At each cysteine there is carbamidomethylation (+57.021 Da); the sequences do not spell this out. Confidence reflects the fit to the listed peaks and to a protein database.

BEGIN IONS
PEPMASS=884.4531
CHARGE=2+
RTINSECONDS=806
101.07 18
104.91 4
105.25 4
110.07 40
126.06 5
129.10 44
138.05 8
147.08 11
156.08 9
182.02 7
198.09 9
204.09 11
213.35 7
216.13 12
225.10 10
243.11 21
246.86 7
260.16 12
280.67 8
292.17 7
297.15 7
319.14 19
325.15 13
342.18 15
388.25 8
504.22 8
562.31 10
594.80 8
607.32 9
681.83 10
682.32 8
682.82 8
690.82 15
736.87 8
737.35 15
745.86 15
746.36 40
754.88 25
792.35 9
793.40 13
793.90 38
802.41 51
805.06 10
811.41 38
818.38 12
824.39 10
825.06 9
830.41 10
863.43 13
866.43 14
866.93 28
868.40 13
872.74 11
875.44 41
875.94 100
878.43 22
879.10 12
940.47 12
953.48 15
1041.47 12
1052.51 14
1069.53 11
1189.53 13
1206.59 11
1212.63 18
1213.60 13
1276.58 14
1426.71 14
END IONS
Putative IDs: {"QNVVDVREEHSSKLQ": "98%"}
Monoisotopic mass: 1766.8911 Da | Precursor mass error: +0.3 ppm | Matched intensity: 57% | Protein: Semenogelin-2 (SEMG2, Q02383) | Location: 221-235 | Organism: Homo sapiens | Neutral mass: 1766.892 Da | Residues the ladder does not order: Q1-N2, V4-D5, V6-E8
Fragment annotation: parent-NH3(2+) at 875.94, b14-H2O(2+) at 802.41, parent-H2O(2+) at 875.44, b13-NH3(2+) at 746.36, immonium H at 110.07, b14(2+) at 811.41, b13(2+) at 754.88, b2 at 243.11, y10 at 1212.63, a1 at 101.07, b3 at 342.18, b12(2+) at 690.82, b13-H2O(2+) at 745.86, y12 at 1426.71, b11-NH3 at 1276.58, b9-NH3 at 1052.51, b3-NH3 at 325.15, y2 at 260.16, int. SK at 216.13, b8 at 940.47, b9 at 1069.53, b10 at 1206.59, y1 at 147.08, y5 at 562.31, b2-H2O at 225.10, b12-H2O(2+) at 681.83, y3 at 388.25, b10-H2O(2+) at 594.80, b12-NH3(2+) isotope at 682.82, b12-NH3(2+) at 682.32

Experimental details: The specimen is from Homo sapiens. Sample details: material: sperm; extract: acid-extracted protamines, gel bands of protamine 1 and 2. Proteins were digested with chymotrypsin. Run on Orbitrap Fusion Lumos.